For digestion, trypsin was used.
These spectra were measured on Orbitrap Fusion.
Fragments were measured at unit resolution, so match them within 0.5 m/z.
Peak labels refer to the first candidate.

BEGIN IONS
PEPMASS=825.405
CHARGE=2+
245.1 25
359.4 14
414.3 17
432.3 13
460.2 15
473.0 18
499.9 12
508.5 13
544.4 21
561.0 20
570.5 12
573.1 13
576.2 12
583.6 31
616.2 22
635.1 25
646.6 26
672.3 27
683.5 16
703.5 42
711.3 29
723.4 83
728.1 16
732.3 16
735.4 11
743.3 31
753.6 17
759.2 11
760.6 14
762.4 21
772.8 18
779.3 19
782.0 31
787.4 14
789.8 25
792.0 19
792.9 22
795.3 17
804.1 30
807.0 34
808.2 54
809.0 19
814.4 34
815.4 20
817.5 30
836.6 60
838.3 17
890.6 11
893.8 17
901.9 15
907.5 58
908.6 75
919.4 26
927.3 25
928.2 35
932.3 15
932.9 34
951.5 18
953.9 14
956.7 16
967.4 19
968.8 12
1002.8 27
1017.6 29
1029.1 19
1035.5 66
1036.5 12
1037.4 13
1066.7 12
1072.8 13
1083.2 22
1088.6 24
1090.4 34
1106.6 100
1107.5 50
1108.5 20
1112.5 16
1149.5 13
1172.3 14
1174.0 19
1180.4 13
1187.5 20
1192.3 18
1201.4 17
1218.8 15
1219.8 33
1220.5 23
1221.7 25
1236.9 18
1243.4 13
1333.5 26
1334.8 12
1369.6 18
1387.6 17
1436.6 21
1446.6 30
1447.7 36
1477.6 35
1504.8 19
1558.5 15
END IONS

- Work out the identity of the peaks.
  y4 = 432.3, y6 = 723.4, y7 = 836.6, y8 = 907.5, y9 = 1035.5, y10 = 1106.6, y11 = 1219.8, y13(2+) = 703.5, b2 = 245.1, b7 = 743.3, b8 = 814.4, b9 = 927.3, b10 = 1090.4, b12 = 1333.5, b13 = 1446.6, y4-H2O = 414.3, y9-H2O = 1017.6, y10-H2O = 1088.6, b8 13C = 815.4, y9 13C = 1036.5, y10 13C = 1107.5

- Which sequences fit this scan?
  DEGEIAQALYQDLGK
Match probability: 99%

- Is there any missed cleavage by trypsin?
  None.